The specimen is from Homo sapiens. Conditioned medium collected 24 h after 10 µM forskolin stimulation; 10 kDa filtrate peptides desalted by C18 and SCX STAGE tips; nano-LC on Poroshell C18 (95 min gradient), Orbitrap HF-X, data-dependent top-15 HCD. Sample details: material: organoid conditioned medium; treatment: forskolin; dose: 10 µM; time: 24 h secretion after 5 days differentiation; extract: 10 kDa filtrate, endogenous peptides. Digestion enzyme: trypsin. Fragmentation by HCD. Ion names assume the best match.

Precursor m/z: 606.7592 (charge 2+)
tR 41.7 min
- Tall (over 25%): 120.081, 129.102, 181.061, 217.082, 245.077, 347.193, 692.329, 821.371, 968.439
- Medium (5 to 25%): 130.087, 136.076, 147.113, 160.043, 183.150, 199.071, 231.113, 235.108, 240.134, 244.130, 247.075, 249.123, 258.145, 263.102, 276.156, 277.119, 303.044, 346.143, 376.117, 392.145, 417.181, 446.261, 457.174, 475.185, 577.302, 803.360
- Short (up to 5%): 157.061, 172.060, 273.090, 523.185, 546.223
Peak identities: 147.113 = y1 | 276.156 = y2 | 347.193 = y3 | 446.261 = y4 | 577.302 = y5 | 692.329 = y6 | 821.371 = y7 | 968.439 = y8 | 245.077 = b2 | 392.145 = b3 | 129.102 = y1-H2O | 130.087 = y1-NH3 | 258.145 = y2-H2O | 803.360 = y7-H2O | 217.082 = a2 | 247.075 = internal-DM | 249.123 = internal-EF-CO | 277.119 = internal-EF | 346.143 = internal-DMV | 376.117 = internal-EDM | 417.181 = internal-DMVA | 475.185 = internal-EDMV | 523.185 = internal-FEDM | 120.081 = F immonium
Call: DEFEDMVAEK, near certain, 99%
Mods: none; Error: +1.8 ppm; Share of listed intensity explained: 82%; Cleavages seen: 8 of 9; Source protein: Large ribosomal subunit protein uL16 (RPL10, P27635); Species: Homo sapiens